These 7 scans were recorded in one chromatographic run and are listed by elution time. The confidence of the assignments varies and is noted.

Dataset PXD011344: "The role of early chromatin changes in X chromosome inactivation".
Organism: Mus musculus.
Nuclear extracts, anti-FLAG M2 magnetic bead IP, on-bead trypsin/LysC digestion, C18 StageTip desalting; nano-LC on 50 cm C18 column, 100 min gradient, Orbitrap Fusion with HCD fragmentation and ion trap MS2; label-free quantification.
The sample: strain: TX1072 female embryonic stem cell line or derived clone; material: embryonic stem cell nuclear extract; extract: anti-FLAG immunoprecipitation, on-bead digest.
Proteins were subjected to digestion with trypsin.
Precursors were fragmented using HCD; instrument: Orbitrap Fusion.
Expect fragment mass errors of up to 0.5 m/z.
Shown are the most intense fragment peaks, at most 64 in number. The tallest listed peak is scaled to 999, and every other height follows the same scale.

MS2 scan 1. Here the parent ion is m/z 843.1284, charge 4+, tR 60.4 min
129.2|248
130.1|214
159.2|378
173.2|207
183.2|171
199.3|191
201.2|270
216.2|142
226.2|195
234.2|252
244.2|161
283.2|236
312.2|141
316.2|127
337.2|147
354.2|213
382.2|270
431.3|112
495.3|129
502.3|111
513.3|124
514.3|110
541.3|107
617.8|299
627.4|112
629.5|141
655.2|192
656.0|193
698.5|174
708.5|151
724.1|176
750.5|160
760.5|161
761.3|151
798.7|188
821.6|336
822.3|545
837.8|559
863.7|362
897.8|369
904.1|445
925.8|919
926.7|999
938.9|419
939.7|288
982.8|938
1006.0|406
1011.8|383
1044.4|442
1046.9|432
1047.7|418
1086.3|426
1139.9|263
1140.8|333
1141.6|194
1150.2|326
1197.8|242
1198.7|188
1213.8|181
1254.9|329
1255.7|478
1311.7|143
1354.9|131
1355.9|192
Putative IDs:
- LSENNCSLDDWEIGAGHLSSSAFNSEKN(deam)ESK, probability 60%
- LSENNCSLDDWEIGAGHLSSSAFN(deam)SEKNESK, probability 20%
Peak labels (first sequence): 982.8 (y19 2+), 925.8 (y18 2+), 822.3 (y7), 904.1 (y25 3+), 1046.9 (y20 2+), 1086.3 (y30 3+), 159.2 (immonium W), 897.8 (y17 2+), 1254.9 (y23 2+), 617.8 (y18 3+), 201.2 (b2), 1139.9 (y21 2+), 234.2 (y2), 129.2 (y1-H2O), 1197.8 (y22 2+), 173.2 (a2), 698.5 (y20 3+), 183.2 (b2-H2O), 760.5 (y21 3+ or b13 2+), 708.5 (y13 2+), 1311.7 (y24 2+), 216.2 (y2-H2O), 312.2 (b3-H2O), 1354.9 (y25 2+), 541.3 (b5-NH3)

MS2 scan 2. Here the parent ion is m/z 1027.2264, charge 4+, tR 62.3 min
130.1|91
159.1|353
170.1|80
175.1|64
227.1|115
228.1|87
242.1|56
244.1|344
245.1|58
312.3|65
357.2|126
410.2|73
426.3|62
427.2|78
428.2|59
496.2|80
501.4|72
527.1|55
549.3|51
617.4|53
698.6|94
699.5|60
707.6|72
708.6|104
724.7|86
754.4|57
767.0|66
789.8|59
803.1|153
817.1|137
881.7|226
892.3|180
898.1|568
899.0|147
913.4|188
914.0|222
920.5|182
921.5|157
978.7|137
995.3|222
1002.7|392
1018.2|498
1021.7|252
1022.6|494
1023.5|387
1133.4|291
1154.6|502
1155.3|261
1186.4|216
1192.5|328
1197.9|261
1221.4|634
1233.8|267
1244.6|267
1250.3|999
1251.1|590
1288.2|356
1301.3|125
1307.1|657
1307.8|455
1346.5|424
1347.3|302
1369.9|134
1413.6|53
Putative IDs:
- WGLSSLSQNHSSEPEAENFNQESEGRNSGPWLSSSLR as its M+2 isotope, probability 60%
- WGLSSLSQNHSSEPEAEN(deam)FNQESEGRNSGPWLSSSLR as its M+1 isotope, probability 10%
- WGLSSLSQNHSSEPEAENFN(deam)QESEGRNSGPWLSSSLR as its M+1 isotope, probability 10%
- WGLSSLSQNHSSEPEAENFNQESEGRN(deam)SGPWLSSSLR as its M+1 isotope, probability 5%
Peak labels (first sequence): 1250.3 (y34 3+), 1307.1 (y36 3+), 898.1 (y24 3+), 1154.6 (y31 3+), 1022.6 (prec-H2O 4+), 1346.5 (y24 2+), 1002.7 (y9), 159.1 (immonium W), 244.1 (b2), 1133.4 (y20 2+), 1197.9 (y21 2+ or b11), 881.7 (y16 2+), 920.5 (b17 2+), 357.2 (b3), 707.6 (b13 2+), 175.1 (y1), 426.3 (b4-H2O), 1413.6 (b13), 549.3 (y5)

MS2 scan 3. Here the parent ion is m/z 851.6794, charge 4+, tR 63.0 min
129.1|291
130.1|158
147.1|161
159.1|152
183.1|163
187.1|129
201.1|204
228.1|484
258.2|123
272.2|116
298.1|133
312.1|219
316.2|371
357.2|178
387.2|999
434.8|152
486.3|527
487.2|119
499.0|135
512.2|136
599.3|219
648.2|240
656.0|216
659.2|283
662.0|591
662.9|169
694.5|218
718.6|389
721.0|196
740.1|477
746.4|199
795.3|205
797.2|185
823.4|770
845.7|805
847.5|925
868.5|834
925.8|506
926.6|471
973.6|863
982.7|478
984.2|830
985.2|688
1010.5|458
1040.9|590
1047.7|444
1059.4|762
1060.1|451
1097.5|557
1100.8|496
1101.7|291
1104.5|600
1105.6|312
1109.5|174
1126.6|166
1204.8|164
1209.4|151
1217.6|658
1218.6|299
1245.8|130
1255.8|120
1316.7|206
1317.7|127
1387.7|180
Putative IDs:
- LNEQYEHASIHLWDLLEGKEKPVCGTTYK as its M+2 isotope, probability 95%
Stretches of unproven order: L1-N2, Q4-Y5, E6-A8, S9-I10, W13-L15, L16-E17, G18-E20, P22-G25, T26-Y28
Peak labels: 868.5 (y8), 984.2 (y17 2+), 845.7 (b21 3+), 662.0 (b11 2+), 1040.9 (y18 2+), 925.8 (b15 2+), 228.1 (b2), 740.1 (y19 3+), 718.6 (b12 2+), 129.1 (y1-H2O), 648.2 (b5), 656.0 (y12 2+), 357.2 (b3), 1109.5 (y19 2+), 147.1 (y1), 434.8 (y8 2+), 159.1 (immonium W), 1209.4 (y21 2+), 512.2 (y4), 499.0 (y9 2+)

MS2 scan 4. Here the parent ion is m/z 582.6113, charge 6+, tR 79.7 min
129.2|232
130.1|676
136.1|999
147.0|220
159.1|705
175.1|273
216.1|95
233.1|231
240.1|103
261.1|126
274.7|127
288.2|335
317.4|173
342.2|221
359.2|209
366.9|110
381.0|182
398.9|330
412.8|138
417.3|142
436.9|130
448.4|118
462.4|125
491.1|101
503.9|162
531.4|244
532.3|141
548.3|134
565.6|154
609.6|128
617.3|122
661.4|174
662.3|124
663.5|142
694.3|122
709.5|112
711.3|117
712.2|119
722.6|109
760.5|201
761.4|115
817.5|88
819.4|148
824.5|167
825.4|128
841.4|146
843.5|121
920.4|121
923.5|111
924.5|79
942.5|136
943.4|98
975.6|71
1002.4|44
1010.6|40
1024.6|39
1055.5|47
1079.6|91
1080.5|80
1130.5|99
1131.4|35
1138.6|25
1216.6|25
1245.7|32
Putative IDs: none found

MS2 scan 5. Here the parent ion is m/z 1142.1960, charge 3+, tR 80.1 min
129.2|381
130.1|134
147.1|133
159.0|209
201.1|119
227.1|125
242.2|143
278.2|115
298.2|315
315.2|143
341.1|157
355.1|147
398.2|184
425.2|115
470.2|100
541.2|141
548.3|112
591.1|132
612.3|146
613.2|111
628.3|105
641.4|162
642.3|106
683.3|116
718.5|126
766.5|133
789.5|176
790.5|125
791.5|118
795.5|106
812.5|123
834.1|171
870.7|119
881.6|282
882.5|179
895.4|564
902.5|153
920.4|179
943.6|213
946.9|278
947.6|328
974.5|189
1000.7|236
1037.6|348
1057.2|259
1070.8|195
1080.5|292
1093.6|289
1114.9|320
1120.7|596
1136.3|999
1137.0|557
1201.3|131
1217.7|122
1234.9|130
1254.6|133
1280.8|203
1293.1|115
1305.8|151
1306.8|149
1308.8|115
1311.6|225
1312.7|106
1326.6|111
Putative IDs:
- WKGFSEEHNTWEPEKNLDCPELISEFMK as its M+1 isotope, probability 90%
Stretches of unproven order: W1-K2, G3-E7, H8-E12, P13-E14, N16-L17, P20-I23, S24-E25
Peak labels: 1136.3 (prec-H2O 3+), 129.2 (y1-H2O), 1037.6 (y26 3+), 1114.9 (b18 2+), 298.2 (b2-NH3), 1093.6 (y9), 946.9 (y16 2+), 1057.2 (b17 2+), 1000.7 (b16 2+ or b25 3+), 1311.6 (y11), 943.6 (b15 2+), 159.0 (immonium W), 1280.8 (y21 2+), 834.1 (y14 2+), 641.4 (y5), 355.1 (b3-NH3), 315.2 (b2), 766.5 (b12 2+), 147.1 (y1), 278.2 (y2), 425.2 (y3), 1326.6 (b22-H2O 2+), 1312.7 (y11 isotope)

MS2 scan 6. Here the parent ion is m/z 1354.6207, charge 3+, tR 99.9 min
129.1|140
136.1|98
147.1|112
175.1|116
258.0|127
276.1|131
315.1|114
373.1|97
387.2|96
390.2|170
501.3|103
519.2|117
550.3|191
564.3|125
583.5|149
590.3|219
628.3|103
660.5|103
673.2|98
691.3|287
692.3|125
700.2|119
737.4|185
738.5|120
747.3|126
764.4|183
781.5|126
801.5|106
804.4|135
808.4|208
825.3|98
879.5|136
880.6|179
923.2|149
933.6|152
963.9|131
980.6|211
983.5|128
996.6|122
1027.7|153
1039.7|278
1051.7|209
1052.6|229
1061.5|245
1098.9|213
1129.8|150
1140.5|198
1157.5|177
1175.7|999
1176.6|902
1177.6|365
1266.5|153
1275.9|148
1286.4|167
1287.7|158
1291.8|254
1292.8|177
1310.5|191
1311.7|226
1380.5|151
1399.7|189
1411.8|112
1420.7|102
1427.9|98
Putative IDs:
- MEENQHSTAEELQATLQELSDQQQMVQELTAENEK as its M+2 isotope, probability 80%
Peak labels: 691.3 (y6), 1061.5 (y9), 590.3 (y5), 1051.7 (y18-H2O 2+), 1140.5 (b10-NH3), 1310.5 (y34 3+), 1399.7 (b12), 764.4 (b13 2+), 1157.5 (b10), 390.2 (y3), 933.6 (y8), 129.1 (y1-H2O), 804.4 (y7), 276.1 (y2), 692.3 (y6 isotope), 519.2 (y4), 147.1 (y1), 501.3 (y4-H2O)

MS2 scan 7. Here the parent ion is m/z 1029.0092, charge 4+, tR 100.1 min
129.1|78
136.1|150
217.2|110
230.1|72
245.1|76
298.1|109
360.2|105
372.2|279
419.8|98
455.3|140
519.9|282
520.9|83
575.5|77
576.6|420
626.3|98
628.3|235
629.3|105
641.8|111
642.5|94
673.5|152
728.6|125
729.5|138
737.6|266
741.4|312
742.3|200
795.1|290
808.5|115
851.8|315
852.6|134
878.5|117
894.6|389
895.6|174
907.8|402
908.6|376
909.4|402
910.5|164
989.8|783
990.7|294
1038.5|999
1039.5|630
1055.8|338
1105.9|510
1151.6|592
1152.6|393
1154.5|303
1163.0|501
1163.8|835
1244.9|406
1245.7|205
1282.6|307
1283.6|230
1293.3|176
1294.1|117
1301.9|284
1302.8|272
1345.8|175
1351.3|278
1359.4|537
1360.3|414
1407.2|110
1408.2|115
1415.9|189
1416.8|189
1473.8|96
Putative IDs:
- LPGQTEDPAELMLDNYDTMYLLDQPVIEHRLEPQK as its M+1 isotope, probability 90%
Stretches of unproven order: L1-E6, T18-M19, Y20-L21, P25-V26, I27-E32, P33-K35
Peak labels: 1038.5 (b10), 989.8 (y16 2+), 1039.5 (b10 isotope), 1151.6 (b11), 1359.4 (y22 2+), 1105.9 (y18 2+), 1163.0 (y19 2+ or y29 3+), 1244.9 (y20 2+), 909.4 (b9), 1152.6 (b11 isotope), 894.6 (b16 2+), 851.8 (y14 2+), 741.4 (b7), 1282.6 (b12), 795.1 (y13 2+), 1301.9 (y21 2+), 519.9 (b10 2+), 372.2 (y3), 737.6 (y12 2+ or y18 3+), 1283.6 (b12 isotope), 1415.9 (y23 2+), 1345.8 (y11), 910.5 (b9 isotope), 673.5 (y11 2+), 136.1 (immonium Y), 455.3 (b9 2+), 626.3 (b6), 419.8 (b8 2+), 1473.8 (y12), 129.1 (y1-H2O), 575.5 (y9 2+)